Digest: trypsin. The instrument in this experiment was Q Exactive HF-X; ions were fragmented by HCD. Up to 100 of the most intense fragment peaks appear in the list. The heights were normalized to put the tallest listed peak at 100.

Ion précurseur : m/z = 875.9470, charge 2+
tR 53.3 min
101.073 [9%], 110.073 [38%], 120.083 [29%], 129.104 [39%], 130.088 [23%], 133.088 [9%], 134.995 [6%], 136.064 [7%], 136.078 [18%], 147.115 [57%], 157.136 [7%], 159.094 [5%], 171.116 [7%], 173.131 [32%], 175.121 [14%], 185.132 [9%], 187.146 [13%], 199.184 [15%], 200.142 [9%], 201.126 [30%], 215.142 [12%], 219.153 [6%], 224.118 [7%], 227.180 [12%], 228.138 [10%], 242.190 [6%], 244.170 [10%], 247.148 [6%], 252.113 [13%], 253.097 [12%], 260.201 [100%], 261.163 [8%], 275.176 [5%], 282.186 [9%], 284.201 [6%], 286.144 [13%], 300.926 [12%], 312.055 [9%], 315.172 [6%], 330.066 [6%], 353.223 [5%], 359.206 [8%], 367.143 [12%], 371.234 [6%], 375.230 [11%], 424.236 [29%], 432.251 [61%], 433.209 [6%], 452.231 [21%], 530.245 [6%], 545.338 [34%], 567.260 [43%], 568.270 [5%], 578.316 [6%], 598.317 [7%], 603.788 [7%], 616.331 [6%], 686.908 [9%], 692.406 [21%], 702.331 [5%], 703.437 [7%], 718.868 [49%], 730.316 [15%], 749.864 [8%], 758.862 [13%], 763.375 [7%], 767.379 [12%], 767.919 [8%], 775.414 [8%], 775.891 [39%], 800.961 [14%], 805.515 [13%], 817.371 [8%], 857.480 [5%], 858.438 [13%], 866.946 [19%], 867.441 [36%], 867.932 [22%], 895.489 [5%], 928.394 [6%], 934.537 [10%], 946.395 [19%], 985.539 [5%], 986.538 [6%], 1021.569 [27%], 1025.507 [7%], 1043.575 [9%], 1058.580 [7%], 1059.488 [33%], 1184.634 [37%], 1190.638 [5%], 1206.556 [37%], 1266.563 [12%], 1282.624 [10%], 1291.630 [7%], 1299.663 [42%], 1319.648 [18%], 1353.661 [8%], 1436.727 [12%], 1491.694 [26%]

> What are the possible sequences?
  SLNHDYSELFIGDIK (almost certain, 99%)

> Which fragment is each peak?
{"immonium H": 110.07, "immonium F": 120.08, "y1-18": 129.10, "y1-17": 130.09, "immonium Y": 136.08, "y1": 147.12, "IG internal": 171.12, "a2": 173.13, "LN-28 internal": 200.14, "b2": 201.13, "NH-28 internal": 224.12, "LN internal": 228.14, "y2-18": 242.19, "NH internal": 252.11, "HD internal": 253.10, "y2": 260.20, "LF internal": 261.16, "IGD internal": 286.14, "b3": 315.17, "NHD internal": 367.14, "y3": 375.23, "a4": 424.24, "y4": 432.25, "b4": 452.23, "b9^2": 530.25, "y5": 545.34, "b5": 567.26, "b10^2": 603.79, "y6": 692.41, "y12^2": 718.87, "y13-17^2": 767.38, "y13^2": 775.89, "precursor-18^2": 866.95, "precursor-17^2": 867.44, "b8-18": 928.39, "y8": 934.54, "b8": 946.40, "y9": 1021.57, "b9": 1059.49, "y10": 1184.63, "b10": 1206.56, "y11": 1299.66, "b11": 1319.65, "y12": 1436.73, "b13": 1491.69}